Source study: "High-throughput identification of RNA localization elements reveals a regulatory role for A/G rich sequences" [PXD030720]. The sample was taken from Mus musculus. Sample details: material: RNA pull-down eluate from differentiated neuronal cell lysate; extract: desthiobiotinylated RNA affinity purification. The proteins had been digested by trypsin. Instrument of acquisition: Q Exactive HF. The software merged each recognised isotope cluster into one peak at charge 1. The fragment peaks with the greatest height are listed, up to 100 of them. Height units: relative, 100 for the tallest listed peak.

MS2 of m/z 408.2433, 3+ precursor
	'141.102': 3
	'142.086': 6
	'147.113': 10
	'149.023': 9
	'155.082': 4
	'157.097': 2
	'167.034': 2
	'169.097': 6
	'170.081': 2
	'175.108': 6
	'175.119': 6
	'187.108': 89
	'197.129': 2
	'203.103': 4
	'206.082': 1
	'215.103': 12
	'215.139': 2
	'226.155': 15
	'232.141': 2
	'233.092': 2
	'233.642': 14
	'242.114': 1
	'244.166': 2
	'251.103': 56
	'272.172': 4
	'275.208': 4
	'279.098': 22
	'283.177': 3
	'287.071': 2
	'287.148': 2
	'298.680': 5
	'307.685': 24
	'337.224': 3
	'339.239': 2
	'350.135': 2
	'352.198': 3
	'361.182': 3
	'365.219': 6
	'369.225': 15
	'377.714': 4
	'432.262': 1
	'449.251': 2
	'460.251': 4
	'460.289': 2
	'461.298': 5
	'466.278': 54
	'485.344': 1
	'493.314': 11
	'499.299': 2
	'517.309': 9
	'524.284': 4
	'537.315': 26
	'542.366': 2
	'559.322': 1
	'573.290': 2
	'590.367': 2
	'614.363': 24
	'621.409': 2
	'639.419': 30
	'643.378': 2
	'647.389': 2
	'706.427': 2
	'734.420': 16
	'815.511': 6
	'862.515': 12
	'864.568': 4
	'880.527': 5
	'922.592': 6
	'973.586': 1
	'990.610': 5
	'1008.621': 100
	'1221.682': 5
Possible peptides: {"DVSGPKPGPLKK": "99%"}
Molecular formula: C55H95N15O16; Explained intensity: 41%; Bonds covered: 8 of 11; Protein match: Cytoskeleton-associated protein 5 (Ckap5, A2AGT5); Location: 534-545; Measured neutral mass: 1221.708 Da; Order not fixed by the main ion series: D1-V2, P5-K6, P9-L10
Fragment assignments:
1008.621: y10
187.108: a2
639.419: y6
215.103: b2
493.314: internal PGPLK
147.113: y1
365.219: internal PGPL
990.610: y10-H2O
461.298: y9^2+
275.208: y2
864.568: y8
283.177: internal GPK
361.182: b8-NH3^2+
590.367: internal PKPGPL
542.366: y5
339.239: internal PLK
485.344: y4
242.114: internal SGP